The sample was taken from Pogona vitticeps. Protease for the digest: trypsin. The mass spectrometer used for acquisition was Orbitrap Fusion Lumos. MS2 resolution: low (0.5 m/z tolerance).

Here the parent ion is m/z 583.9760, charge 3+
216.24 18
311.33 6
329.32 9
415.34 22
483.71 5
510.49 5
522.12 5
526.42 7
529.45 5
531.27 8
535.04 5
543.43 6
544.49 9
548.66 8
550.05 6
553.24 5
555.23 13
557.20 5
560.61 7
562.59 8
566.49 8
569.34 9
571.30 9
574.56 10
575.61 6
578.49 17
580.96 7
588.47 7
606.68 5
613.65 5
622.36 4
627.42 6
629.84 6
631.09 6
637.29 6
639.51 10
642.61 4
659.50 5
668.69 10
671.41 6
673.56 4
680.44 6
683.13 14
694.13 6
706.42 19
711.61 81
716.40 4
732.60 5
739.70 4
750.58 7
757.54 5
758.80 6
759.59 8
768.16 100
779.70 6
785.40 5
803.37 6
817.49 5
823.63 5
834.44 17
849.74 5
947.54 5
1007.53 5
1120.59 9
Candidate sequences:
1) SKIGSTDNIKYQPGGGK - secure, 99%
Modified residues: none
Formula: C75H124N22O26
Calculated mass: 1748.9057 Da
Mass error: +0.3 ppm
Share of listed intensity explained: 53%
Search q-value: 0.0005
Measured neutral mass: 1748.906 Da
Order taken from the database: T6-N8, P13-K17
Assignments: y(15)++ = 768.16 | y(14)++ = 711.61 | y(5) = 415.34 | y(7) = 706.42 | b(2) = 216.24 | y(8) = 834.44 | y(13)++ = 683.13 | y(16)+++ = 555.23 | y(12)++ = 639.51 | b(12)++ = 668.69 | b(3) = 329.32 | y(6) = 543.43 | b(7)-H2O = 671.41 | b(3)-H2O = 311.33 | y(8)-NH3 = 817.49 | y(9) = 947.54